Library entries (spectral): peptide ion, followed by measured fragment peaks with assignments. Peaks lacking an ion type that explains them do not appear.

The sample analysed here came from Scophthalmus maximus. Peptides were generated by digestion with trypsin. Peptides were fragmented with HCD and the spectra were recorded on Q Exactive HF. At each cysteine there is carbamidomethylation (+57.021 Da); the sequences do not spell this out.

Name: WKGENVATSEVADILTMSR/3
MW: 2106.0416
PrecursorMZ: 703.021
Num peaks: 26
159.092 148 immonium W
175.120 178 y1
215.139 162 LT internal
217.081 135 SE internal
262.151 125 y2
298.156 93 b2-NH3
393.196 182 y3
400.184 96 GENV internal
478.233 119 b9-H2O²⁺
494.240 681 y4
542.757 106 b10-H2O²⁺
551.770 121 b10²⁺
607.321 776 y5
685.320 89 b13-H2O²⁺
694.324 138 b13²⁺
697.349 210 y13²⁺
714.345 126 b6
720.407 360 y6
785.400 160 b7
835.436 811 y7
886.439 101 b8
906.472 999 y8
1005.539 267 y9
1085.503 100 b10-NH3
1102.519 339 b10
1387.654 97 b13
Conf.: confident